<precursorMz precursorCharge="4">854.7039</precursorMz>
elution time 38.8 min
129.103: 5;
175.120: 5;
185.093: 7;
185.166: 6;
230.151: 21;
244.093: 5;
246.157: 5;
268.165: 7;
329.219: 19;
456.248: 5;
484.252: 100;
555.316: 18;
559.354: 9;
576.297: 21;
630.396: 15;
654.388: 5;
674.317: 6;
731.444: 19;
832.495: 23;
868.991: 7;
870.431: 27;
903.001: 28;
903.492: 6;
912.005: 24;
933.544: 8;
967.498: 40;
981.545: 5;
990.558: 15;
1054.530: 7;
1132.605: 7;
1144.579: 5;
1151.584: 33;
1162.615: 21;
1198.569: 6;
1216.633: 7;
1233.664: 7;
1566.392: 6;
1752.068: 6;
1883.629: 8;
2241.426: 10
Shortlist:
1. TKVPEVTKPSLSQPTAASPIGSSPSPPVNGGNNAK via the M+1 peak [high, 90%]
PTMs: none | Molecular formula: C147H244N42O51 | Monoisotopic mass: 3413.7791 Da | Matched intensity: 61% | Bonds covered: 9 of 34 | Source protein: Trinucleotide repeat-containing gene 6B protein (TNRC6B, Q9UPQ9) | Residues: 37-71 | Precursor neutral mass: 3414.786 Da (M+1 peak)
Fragment ions: 674.317 y7, 967.498 y10, 484.252 y10++, 1054.530 y11, 1151.584 y12, 576.297 y12++, 230.151 b2, 329.219 b3, 555.316 b5, 654.388 b6, 912.005 b18++, 1132.605 b23++, 129.103 y1-H2O, 903.001 b18-H2O++, 903.492 b18-NH3++, 185.093 internal-PS, 268.165 internal-PIG

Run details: Taxon: Homo sapiens. The sample was digested using trypsin. The technique used to fragment the peptides was HCD.